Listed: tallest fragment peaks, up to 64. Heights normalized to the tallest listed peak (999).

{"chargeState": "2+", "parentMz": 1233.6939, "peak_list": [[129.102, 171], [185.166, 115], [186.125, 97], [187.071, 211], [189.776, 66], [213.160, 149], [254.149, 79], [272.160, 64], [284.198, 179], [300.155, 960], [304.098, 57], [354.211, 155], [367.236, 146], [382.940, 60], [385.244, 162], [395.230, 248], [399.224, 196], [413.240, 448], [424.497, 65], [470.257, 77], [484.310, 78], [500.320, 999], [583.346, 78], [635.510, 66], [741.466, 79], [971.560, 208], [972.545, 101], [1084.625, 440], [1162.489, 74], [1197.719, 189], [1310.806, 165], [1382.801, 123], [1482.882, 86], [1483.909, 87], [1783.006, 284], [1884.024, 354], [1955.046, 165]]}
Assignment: EGIIVATGNETALLLTELQPAGKK, probability 99%
Chemical formula: C109H188N28O36
Bonds covered: 13 of 23
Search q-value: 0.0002
Precursor neutral mass: 2465.373 Da
Order not fixed by the main ion series: E1-G2, G8-E10, T11-A12, T16-E17, L18-Q19, P20-K24
Ions assigned: 500.32 y5, 741.47 y7, 971.56 y9, 1084.63 y10, 1197.72 y11, 1310.81 y12, 1482.88 y14, 1783.01 y17, 1884.02 y18, 1955.05 y19, 187.07 b2, 300.16 b3, 413.24 b4, 583.35 b6, 129.10 y1-18, 395.23 b4-18, 272.16 a3, 385.24 a4, 185.17 int IV-28, 186.13 int GK, 213.16 int IV, 284.20 int GII, 354.21 int PAGK

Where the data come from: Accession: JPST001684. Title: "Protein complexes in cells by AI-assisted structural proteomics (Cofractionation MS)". The sample under study is from Bacillus subtilis subsp. subtilis str. 168. Experimental condition: strain: 168. Cleaved with trypsin. The peptides were measured on Q Exactive.